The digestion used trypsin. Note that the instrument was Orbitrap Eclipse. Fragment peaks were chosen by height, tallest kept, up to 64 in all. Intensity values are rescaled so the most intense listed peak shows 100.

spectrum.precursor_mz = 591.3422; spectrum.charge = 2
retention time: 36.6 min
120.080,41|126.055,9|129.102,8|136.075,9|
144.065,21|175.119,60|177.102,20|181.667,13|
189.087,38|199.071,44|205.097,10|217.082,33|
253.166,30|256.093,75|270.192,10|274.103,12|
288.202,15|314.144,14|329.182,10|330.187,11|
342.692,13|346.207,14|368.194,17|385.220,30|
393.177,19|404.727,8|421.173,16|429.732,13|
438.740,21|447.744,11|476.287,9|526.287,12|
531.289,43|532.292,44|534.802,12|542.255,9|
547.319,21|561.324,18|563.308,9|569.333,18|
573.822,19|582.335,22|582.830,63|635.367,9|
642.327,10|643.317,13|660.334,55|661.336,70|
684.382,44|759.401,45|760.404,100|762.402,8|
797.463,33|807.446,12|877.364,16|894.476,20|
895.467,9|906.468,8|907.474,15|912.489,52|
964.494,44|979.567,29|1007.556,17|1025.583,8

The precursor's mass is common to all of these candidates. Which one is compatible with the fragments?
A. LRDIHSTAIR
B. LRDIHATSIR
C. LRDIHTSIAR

It's B: LRDIHATSIR. Per candidate, the matched b and y ions number 14 for A, 16 for B and 11 for C.

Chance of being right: 0.99
Peak annotations: [(175.119, "y1"), (253.166, "b2-NH3"), (270.192, "b2"), (288.202, "y2"), (342.692, "y6++"), (368.194, "b3-NH3"), (385.220, "b3"), (438.740, "b8-H2O++"), (447.744, "b8++"), (476.287, "y4"), (526.287, "y9-NH3++"), (534.802, "y9++"), (547.319, "y5"), (582.335, "parent-H2O++"), (582.830, "parent-NH3++"), (635.367, "b5"), (684.382, "y6"), (797.463, "y7"), (807.446, "b7"), (894.476, "b8"), (895.467, "y8-NH3"), (912.489, "y8"), (979.567, "a9"), (1007.556, "b9")]
Apparently also in the isolation window: DTGFVEGQQAK, 2+, precursor 590.29. Ions: b2 217.082, b3 274.103, y3 346.207, b4 421.173, y5 531.289, y6 660.334, y7 759.401, y8 906.468